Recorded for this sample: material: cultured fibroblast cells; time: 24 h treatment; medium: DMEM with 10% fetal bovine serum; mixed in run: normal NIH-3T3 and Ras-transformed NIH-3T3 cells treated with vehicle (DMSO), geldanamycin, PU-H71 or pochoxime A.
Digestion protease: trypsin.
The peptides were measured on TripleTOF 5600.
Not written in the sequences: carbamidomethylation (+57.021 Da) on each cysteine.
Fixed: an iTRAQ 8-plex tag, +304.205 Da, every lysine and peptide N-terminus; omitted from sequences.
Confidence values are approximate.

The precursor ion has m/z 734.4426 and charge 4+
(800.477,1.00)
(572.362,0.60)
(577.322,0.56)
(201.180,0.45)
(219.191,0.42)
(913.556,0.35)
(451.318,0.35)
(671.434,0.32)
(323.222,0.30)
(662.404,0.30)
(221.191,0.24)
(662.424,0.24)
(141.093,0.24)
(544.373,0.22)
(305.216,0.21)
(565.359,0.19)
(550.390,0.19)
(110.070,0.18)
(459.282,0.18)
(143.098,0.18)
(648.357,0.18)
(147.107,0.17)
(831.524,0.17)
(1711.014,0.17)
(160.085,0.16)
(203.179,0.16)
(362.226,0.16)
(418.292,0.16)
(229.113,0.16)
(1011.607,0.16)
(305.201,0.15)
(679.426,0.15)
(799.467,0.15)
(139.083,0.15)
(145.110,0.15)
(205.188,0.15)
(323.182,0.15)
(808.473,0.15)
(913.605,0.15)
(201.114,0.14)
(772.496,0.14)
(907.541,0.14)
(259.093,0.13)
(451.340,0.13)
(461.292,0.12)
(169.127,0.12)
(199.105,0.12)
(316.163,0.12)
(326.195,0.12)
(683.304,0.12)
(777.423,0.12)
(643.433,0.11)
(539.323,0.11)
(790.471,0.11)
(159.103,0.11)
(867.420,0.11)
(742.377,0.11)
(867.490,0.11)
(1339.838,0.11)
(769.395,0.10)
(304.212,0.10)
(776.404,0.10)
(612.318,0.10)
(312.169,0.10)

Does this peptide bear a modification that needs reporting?
The answer is no.

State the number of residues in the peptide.
18 residues long.

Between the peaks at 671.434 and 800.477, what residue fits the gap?
The residue mass of glutamate (E) is 129.043, which matches the gap of 129.043.

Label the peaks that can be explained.
y1 451.318
b2 459.282
a3 544.373
y2 550.390
b3 572.362
y3-NH3 662.404
b4 671.434
y3 679.426
y4-H2O 790.471
b5 800.477
y4 808.473
y5 907.541
b6 913.556
y12 2+ 1011.607
y6 1339.838
y9 1711.014

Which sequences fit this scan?
PGIVELPTLEELKVEEVK, probability 0.99

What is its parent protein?
NADH dehydrogenase [ubiquinone] 1 alpha subcomplex subunit 8 (Ndufa8, Q9DCJ5), residues 2 to 19.